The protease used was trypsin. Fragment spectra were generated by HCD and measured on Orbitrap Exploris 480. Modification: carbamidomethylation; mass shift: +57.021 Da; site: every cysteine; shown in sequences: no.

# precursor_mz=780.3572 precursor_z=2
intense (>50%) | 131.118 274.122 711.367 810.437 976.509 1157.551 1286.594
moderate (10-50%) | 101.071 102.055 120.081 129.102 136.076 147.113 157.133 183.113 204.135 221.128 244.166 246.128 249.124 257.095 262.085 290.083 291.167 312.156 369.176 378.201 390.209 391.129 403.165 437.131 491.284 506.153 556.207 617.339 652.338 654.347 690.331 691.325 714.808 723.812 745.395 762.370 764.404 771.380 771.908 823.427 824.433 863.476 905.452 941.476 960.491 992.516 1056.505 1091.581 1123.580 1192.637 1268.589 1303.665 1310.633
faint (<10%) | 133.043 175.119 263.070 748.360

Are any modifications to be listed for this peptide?
No, none to report.

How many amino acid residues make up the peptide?
It has 14 residues.

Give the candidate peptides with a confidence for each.
LCETDMVGYLSSGK, 99%

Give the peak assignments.
711.367: y7
1286.594: y12
274.122: b2
1157.551: y11
810.437: y8
1056.505: y10
941.476: y9
378.201: y4
129.102: y1-H2O
491.284: y5
136.076: Y immonium
246.128: a2
147.113: y1
403.165: b3
290.083: int(CE)
291.167: y3
204.135: y2
654.347: y6
1268.589: y12-H2O
714.808: y13-H2O^2+
102.055: E immonium
391.129: int(CET)
723.812: y13^2+
262.085: int(CE-CO)
506.153: int(CETD)
133.043: C(cam) immonium

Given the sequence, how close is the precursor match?
Calculated m/z 780.3576 implies an error of -0.6 ppm.

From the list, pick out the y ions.
y1, y2, y3, y4, y5, y6, y7, y8, y9, y10, y11, y12 and y13.